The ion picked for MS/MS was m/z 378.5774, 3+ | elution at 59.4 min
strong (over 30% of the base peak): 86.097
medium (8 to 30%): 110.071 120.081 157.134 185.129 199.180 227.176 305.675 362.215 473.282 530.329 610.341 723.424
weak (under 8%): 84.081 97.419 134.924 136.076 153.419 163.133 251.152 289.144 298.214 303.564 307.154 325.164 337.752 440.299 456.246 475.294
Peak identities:
y4: 473.282
y5: 610.341
y5^2+: 305.675
y6: 723.424
y6^2+: 362.215
y8^2+: 475.294
b2: 185.129
b3: 298.214
a2: 157.134
internal LI-CO: 199.180
internal LI: 227.176
internal LH: 251.152
imm. L/I: 86.097
imm. H: 110.071
Best match: LALILHQLGR (99%)
PTMs: none | Formula: C52H92N16O12 | Error: +2.0 ppm | Matched intensity: 73% | Source protein: Tetratricopeptide repeat protein 7B (TTC7B, G3N047) | Residues: 787-796 | Organism: Bos taurus

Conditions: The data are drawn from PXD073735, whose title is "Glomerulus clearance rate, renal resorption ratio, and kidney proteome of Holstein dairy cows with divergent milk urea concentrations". The sample was sourced from Bos taurus. The sample: strain: German Holstein; material: kidney cortex and medulla; medium: total mixed ration, 15% crude protein. Cleavage enzyme: trypsin. The experiment used Q Exactive HF as its mass spectrometer.